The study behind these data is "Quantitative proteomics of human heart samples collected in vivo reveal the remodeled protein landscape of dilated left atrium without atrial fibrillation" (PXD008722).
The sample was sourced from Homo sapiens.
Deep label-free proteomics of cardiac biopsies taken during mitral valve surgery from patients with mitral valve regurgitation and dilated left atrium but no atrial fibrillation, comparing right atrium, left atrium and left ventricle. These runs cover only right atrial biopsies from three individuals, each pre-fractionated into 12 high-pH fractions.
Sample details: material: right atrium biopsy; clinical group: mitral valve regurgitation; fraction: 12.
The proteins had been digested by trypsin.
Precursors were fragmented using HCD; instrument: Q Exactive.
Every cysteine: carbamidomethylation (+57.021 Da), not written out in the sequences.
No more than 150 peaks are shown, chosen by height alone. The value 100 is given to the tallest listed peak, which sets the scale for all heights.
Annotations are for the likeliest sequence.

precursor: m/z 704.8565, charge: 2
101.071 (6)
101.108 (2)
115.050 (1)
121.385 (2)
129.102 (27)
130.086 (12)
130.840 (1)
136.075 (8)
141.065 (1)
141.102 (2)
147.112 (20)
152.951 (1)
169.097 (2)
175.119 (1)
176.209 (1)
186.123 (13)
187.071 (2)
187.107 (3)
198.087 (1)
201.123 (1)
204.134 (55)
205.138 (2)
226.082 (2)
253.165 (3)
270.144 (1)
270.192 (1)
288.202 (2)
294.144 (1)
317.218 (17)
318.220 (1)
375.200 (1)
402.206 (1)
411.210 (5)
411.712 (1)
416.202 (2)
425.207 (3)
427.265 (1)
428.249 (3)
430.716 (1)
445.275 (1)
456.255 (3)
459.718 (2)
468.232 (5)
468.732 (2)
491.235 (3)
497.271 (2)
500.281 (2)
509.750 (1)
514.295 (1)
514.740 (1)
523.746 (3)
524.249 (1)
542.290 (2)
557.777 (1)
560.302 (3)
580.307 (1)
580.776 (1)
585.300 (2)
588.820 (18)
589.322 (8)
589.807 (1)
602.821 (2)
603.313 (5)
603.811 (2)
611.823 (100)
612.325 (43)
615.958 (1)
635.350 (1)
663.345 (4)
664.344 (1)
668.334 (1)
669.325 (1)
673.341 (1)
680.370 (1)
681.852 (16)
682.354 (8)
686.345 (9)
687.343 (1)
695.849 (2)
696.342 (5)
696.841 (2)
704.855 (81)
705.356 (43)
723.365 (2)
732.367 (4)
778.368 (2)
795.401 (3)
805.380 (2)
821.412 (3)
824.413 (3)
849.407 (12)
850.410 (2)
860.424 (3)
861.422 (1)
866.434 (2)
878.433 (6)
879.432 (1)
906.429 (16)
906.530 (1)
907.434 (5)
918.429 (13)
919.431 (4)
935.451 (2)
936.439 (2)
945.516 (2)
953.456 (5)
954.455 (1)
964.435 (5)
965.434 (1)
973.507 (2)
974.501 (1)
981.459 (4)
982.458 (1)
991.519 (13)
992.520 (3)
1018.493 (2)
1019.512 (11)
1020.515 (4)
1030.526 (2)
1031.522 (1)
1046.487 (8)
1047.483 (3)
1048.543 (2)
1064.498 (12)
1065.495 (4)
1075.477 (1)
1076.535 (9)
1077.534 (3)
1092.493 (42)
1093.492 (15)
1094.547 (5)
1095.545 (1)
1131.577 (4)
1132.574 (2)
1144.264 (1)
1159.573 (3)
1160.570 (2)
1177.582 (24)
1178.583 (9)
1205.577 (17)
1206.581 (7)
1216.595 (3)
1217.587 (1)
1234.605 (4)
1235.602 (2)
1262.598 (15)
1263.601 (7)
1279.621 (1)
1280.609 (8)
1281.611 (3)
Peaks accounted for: 147.11 [y1 +K], 204.13 [y2 +G], 317.22 [y3 +L], 445.28 [y4 +Q], 560.30 [y5 +S[Formyl]], 723.37 [y6 +Y], 824.41 [y7 +T], 953.46 [y8 +E], 611.82 [y10^2 +LR], 187.07 [b2 +AD], 456.26 [b4 +LR], 585.30 [b5 +E], 686.35 [b6 +T], 849.41 [b7 +Y], 425.21 [b7^2], 964.44 [b8 +S[Formyl]], 1092.49 [b9 +Q], 1205.58 [b10 +L], 1262.60 [b11 +G], 129.10 [y1-18], 130.09 [y1-17], 186.12 [y2-18], 187.11 [y2-17], 427.27 [y4-18], 428.25 [y4-17], 542.29 [y5-18], 935.45 [y8-18], 602.82 [y10-18^2], 603.31 [y10-17^2], 668.33 [b6-18], 416.20 [b7-18^2], 821.41 [a7], 936.44 [a8], 1064.50 [a9], 1177.58 [a10], 1234.61 [a11], 695.85 [parent-18^2], 696.34 [parent-17^2], 704.86 [parent^2], 270.19 [internal-LR], 500.28 [internal-LRET], 101.07 [Q immonium], 101.11 [K immonium], 136.08 [Y immonium], 205.14 [y2 iso1], 318.22 [y3 iso1], 603.81 [y10-17^2 iso1], 612.33 [y10^2 iso1], 687.34 [b6 iso1], 696.84 [parent-17^2 iso1], 705.36 [parent^2 iso1], 850.41 [b7 iso1], 954.46 [y8 iso1], 965.43 [b8 iso1], 1065.50 [a9 iso1], 1093.49 [b9 iso1], 1178.58 [a10 iso1], 1206.58 [b10 iso1], 1235.60 [a11 iso1], 1263.60 [b11 iso1]
Proposed peptide: ADLRETYS[Formyl]QLGK (90%)
Molecular formula: C60H97N17O22
Theoretical neutral mass: 1407.6994 Da
Precursor mass error: -0.7 ppm
Bond coverage: 9 of 11
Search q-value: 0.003
Protein match: Myosin regulatory light chain 2, atrial isoform (MYL7, Q01449)
Location: 55-66
Protein's organism: Homo sapiens
Measured neutral mass: 1407.698 Da